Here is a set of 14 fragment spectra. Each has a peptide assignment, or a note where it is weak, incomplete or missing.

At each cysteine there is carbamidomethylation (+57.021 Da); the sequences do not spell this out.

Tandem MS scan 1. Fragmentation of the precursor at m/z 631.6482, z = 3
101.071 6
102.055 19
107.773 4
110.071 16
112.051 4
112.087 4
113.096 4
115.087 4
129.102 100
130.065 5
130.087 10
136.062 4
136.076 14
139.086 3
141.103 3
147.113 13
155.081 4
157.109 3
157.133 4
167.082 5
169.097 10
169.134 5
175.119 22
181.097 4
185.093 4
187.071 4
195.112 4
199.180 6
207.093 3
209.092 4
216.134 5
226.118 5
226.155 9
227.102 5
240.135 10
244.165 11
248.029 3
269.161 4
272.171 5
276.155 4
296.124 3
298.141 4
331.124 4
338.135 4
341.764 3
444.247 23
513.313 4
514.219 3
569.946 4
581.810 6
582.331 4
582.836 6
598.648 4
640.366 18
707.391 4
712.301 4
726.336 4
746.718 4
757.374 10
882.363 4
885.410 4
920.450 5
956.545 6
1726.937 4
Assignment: no confident match

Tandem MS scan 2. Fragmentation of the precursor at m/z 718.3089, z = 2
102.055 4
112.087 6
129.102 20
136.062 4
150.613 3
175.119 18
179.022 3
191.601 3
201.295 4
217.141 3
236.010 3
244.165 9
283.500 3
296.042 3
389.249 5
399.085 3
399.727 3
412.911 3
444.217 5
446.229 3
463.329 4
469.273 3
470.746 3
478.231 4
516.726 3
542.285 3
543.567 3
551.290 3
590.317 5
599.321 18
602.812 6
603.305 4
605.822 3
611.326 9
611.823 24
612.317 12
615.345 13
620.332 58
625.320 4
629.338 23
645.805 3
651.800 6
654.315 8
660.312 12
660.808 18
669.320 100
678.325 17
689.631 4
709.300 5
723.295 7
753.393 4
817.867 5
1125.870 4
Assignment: no peptide assigned

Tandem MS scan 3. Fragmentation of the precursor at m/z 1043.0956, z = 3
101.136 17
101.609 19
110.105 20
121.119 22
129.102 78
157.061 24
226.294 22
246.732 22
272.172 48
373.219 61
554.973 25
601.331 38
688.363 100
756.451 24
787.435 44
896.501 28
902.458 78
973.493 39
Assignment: unassigned

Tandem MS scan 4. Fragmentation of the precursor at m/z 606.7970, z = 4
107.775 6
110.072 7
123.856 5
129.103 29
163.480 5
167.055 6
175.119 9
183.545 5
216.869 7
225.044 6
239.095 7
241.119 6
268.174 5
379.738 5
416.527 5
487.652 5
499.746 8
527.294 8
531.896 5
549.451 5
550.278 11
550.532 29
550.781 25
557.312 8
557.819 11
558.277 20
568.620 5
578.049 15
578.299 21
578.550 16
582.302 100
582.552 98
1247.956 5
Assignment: unknown

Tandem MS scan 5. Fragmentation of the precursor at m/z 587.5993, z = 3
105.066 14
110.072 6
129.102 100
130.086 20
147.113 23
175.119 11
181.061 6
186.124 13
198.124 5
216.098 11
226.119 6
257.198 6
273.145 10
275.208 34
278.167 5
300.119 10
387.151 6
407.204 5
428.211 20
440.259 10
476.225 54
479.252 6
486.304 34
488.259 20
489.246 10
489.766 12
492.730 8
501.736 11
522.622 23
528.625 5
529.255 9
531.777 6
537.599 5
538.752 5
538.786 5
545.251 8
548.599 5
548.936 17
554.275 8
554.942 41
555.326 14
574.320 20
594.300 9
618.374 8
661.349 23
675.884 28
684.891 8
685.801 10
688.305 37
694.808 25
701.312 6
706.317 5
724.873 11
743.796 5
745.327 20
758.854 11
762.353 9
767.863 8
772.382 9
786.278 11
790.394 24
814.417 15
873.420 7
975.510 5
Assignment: RSYS(ph)PDGKESPSDKK
How sure: secure, 98%
Theoretical neutral mass: 1759.7778 Da
Share of listed intensity explained: 62%
Bonds covered: 8 of 14
Protein match: Matrin-3 (MATR3, P43243)
Assigned peaks:
129.102	y1-H2O
130.086	y1-NH3
147.113	y1
186.124	int GK
257.198	y2-H2O
275.208	y2
300.119	int PSD
387.151	int SPSD
407.204	b3
428.211	int PSDK
476.225	b4-H3PO4
479.252	y9-H2O 2+
488.259	y9 2+
501.736	b9-H3PO4 2+
545.251	b10-H3PO4 2+
554.942	prec-H3PO4 3+
574.320	y5
594.300	y11 2+
661.349	y6
688.305	b6-H3PO4
694.808	b13-H3PO4 2+
743.796	b13 2+
745.327	b7-H3PO4
758.854	b14-H3PO4 2+
772.382	y7-H2O
786.278	b6
790.394	y7
873.420	b8-H3PO4
975.510	y9

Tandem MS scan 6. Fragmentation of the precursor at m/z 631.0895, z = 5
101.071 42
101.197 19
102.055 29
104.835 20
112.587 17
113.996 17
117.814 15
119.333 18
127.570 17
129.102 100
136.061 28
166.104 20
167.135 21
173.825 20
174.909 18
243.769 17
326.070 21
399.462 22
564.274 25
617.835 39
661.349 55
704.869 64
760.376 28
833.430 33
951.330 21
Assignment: unassigned

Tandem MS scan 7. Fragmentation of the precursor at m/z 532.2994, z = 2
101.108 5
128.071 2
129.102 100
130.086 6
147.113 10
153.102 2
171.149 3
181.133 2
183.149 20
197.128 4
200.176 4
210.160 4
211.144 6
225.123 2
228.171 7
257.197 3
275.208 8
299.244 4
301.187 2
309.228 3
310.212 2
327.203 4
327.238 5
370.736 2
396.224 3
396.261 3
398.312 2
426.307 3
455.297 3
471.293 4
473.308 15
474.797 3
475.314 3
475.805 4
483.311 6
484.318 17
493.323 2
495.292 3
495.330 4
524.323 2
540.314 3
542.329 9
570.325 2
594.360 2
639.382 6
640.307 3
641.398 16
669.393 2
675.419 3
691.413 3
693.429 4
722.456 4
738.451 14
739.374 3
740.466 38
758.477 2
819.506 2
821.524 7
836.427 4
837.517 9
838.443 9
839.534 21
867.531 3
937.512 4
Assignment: KVPVSKT(ph)PK
How sure: probable, 85%
Alternatives: KVPVS(ph)KTPK (outside chance, 15%)
The doubt is over which residue is modified.
Theoretical neutral mass: 1062.5838 Da
Share of listed intensity explained: 48%
Bonds covered: 4 of 8
Protein match: Probable helicase senataxin (SETX, Q7Z333)
Assigned peaks for the leading candidate:
101.108	a1
129.102	y1-H2O
130.086	y1-NH3
147.113	y1
200.176	a2
210.160	b2-H2O
211.144	b2-NH3
228.171	b2
327.203	y3-H3PO4
455.297	y4-H3PO4
483.311	prec-H3PO4 2+
542.329	y5-H3PO4
640.307	y5
641.398	y6-H3PO4
722.456	b7-H3PO4
738.451	y7-H3PO4
739.374	y6
819.506	b8-H3PO4
836.427	y7
837.517	y8-H3PO4

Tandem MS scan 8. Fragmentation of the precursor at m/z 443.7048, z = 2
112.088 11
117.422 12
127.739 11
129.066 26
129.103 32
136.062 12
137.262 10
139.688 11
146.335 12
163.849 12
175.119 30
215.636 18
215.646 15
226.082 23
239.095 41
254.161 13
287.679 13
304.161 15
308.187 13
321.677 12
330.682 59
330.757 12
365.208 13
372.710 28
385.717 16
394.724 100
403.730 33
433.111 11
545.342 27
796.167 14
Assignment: no peptide assigned

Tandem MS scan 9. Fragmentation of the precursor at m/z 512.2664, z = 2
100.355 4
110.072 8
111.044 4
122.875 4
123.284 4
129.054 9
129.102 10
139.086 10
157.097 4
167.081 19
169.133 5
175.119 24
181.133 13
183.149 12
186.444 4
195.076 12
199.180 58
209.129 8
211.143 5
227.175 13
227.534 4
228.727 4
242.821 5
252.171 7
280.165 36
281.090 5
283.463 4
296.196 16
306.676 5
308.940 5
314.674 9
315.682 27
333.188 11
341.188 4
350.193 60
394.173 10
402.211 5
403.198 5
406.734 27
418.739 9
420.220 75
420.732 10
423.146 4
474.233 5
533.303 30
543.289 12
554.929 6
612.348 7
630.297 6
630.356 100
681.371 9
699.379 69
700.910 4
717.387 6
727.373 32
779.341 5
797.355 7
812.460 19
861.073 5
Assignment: unknown

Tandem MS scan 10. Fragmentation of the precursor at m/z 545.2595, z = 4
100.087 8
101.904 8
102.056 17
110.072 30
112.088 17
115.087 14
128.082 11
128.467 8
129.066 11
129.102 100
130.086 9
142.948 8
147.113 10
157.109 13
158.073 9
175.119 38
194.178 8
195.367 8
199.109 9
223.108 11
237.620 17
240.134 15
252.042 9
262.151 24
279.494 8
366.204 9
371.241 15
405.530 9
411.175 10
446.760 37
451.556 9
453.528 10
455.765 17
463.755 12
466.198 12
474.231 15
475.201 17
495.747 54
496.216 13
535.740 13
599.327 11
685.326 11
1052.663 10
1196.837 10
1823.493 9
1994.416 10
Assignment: unknown

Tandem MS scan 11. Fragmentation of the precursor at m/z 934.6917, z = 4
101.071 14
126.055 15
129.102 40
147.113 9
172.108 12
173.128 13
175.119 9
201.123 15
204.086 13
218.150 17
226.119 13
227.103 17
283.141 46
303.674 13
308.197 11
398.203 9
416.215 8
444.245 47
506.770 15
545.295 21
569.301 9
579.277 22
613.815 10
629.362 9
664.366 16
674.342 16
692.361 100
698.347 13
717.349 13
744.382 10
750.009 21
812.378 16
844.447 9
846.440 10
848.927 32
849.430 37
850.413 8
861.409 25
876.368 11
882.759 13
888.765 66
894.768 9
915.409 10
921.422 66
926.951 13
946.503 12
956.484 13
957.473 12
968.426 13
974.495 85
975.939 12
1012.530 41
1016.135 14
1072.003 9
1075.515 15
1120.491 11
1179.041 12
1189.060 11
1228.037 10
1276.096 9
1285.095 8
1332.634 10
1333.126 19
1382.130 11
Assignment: TGKEYIPGQPPLSQSSDSS(ph)PTRNSEPAGLETPEAK
How sure: favoured, 75%
Alternatives: TGKEYIPGQPPLSQSSDS(ph)SPTRNSEPAGLETPEAK (outside chance, 20%)
The doubt is over which residue is modified.
Protein match: Bifunctional glutamate/proline--tRNA ligase (EPRS1, P07814)
Assigned peaks for the leading candidate:
101.071	immonium Q
129.102	y1-H2O
147.113	y1
201.123	y2-NH3
218.150	y2
226.119	int QP
227.103	int EP
283.141	int PGQ
308.197	int PPL
398.203	b4-H2O
416.215	b4
444.245	y4
506.770	y10 2+
545.295	y5
569.301	int PAGLET
579.277	b5
664.366	a6
674.342	y6
692.361	b6
844.447	y8
846.440	b8
848.927	y16 2+
849.430	y16 2+ isotope
921.422	y26 3+
926.951	y18-H3PO4 2+
946.503	a9
956.484	b9-H2O
957.473	b9-NH3
974.495	b9
975.939	y18 2+
1012.530	y10
1120.491	y21 2+
1179.041	y23-H3PO4 2+
1228.037	y23 2+
1332.634	y26-H3PO4 2+
1333.126	y26-H3PO4 2+ isotope

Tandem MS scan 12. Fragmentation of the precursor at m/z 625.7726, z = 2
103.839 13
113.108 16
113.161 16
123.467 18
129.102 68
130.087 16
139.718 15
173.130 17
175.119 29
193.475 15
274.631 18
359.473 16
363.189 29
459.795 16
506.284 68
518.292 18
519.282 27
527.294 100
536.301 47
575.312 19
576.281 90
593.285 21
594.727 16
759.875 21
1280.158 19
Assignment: no confident match

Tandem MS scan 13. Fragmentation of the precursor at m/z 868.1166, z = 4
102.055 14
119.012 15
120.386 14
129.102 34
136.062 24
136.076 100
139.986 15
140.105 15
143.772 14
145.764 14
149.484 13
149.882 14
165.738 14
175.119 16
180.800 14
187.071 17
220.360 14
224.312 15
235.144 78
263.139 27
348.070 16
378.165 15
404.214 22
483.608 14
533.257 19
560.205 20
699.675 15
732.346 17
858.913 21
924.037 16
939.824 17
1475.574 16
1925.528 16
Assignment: unassigned

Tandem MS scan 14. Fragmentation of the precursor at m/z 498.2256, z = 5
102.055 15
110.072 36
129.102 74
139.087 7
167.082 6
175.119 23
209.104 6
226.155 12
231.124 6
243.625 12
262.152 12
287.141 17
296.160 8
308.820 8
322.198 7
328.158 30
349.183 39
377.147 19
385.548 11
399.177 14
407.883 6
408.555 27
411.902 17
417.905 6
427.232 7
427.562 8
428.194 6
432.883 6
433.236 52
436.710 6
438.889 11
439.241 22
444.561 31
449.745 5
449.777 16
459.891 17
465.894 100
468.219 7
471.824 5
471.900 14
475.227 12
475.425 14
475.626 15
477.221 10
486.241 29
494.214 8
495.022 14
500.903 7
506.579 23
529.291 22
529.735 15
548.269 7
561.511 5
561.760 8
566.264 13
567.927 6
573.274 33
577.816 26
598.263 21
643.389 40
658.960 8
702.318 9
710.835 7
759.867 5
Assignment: KGTKGSEDS(ph)PPKHAGNNESHSSR
How sure: favoured, 75%
Alternatives: KGTKGS(ph)EDSPPKHAGNNESHSSR (outside chance, 15%); KGT(ph)KGSEDSPPKHAGNNESHSSR (outside chance, 10%)
The doubt is over which residue is modified.
Protein match: Phosphatidylserine synthase 1 (PTDSS1, P48651)
Assigned peaks for the leading candidate:
102.055	immonium E
110.072	immonium H
175.119	y1
243.625	y4 2+
262.152	y2
287.141	y5 2+
349.183	y3
399.177	y11 3+
436.710	b9-H3PO4 2+
477.221	b13 3+
486.241	y4
494.214	y9 2+
500.903	b14 3+
506.579	y14 3+
529.735	y10 2+
573.274	y5
598.263	y11 2+
702.318	y6
710.835	y13 2+

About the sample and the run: The sample originates from Homo sapiens. Acquired on Q Exactive HF.